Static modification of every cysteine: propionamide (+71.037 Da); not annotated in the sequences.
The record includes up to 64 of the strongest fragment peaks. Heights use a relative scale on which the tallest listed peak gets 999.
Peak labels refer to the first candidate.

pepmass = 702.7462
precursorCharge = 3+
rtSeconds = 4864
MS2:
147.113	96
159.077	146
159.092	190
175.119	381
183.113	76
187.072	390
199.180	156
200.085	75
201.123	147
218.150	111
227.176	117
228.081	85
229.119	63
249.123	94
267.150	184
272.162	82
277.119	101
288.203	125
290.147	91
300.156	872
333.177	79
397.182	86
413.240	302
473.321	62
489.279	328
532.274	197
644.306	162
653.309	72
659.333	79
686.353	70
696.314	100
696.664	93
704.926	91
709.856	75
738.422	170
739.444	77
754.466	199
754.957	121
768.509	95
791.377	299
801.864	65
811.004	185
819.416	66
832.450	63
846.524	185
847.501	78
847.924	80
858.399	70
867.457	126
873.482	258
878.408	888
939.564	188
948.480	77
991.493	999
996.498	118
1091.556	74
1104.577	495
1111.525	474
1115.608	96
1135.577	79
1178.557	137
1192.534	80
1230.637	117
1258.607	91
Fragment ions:
147.11  y1
159.09  W immonium
201.12  a2
229.12  b2
397.18  b3-H2O
704.93  y13^2
754.47  y14^2
768.51  y7
811.00  y15^2
846.52  y16^2
939.56  y17^2
First choice: EVWALVQAGIRDGVVRPLK - 0.90
Modifications: none
Elemental formula: C96H160N28O25
Theoretical neutral mass: 2105.2109 Da
Source protein: Fatty acid synthase (FASN, P49327)
Protein positions: 1809-1827
Protein's organism: Homo sapiens
Order taken from the database: E1-V2, Q7-D12, G13-L18

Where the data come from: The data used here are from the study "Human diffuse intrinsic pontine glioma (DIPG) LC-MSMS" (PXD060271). Sample from Homo sapiens. The proteins underwent trypsin digestion. MS instrument: Q Exactive HF | fragmentation: HCD.